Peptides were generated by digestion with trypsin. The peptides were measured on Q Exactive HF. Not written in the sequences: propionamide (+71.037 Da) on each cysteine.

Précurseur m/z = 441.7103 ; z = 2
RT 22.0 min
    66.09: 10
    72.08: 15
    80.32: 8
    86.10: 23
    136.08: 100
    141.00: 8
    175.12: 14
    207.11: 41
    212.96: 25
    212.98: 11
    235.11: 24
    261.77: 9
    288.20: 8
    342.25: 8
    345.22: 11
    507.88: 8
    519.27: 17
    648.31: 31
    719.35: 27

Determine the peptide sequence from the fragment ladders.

The precursor m/z of 441.7103 at charge 2+ translates to a neutral mass of 881.406 Da.

Beginning at water plus a proton (19.018), read the y ions from the C-terminus:
y1 175.12: +156.10 = R
y2 288.20: +113.08 = L/I
y3 345.22: +57.02 = G
y4 519.27: +174.05 = C(+71.04)
y5 648.31: +129.04 = E
y6 719.35: +71.04 = A
How far from the last y ion to MH+? 163.06 = Y

The spectrum is assigned to YAECGLR, calculated mass 881.407 Da. The masses do not tell L from I, so that choice is not read from the ladders.

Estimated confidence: 99%
Annotated peaks:
| m/z | ion |
|---|---|
| 136.08 | imm Y |
| 207.11 | a2 |
| 648.31 | y5 |
| 719.35 | y6 |
| 235.11 | b2 |
| 86.10 | imm L/I |
| 519.27 | y4 |
| 175.12 | y1 |
| 345.22 | y3 |
| 288.20 | y2 |